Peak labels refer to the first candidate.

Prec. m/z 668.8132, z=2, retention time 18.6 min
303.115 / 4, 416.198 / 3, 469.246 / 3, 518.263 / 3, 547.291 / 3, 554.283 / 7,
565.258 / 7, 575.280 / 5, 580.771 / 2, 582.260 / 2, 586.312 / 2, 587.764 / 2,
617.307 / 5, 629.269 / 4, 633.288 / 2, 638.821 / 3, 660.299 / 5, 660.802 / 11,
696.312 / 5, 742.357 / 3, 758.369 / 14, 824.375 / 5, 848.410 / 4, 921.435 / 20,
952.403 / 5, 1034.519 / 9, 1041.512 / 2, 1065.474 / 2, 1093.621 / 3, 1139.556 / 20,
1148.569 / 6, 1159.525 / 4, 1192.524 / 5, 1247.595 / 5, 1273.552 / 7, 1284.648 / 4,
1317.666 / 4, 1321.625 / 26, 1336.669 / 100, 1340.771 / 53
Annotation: 303.115 [b2], 416.198 [b3], 554.283 [y5], 660.299 [precursor-NH3^2+], 758.369 [y7], 921.435 [y8], 1034.519 [y9], 1148.569 [y10]
Call: M[Carbamidomethyl]NLYGFHGGQR [tentative, 45%]; alternatively [Carbamidomethyl]-MNLYGFHGGQR [tentative, 45%]
Taxon: Homo sapiens; Precursor neutral mass: 1335.612 Da

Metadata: The sample was sourced from Homo sapiens. The sample was digested using trypsin. Analysis was carried out on maXis.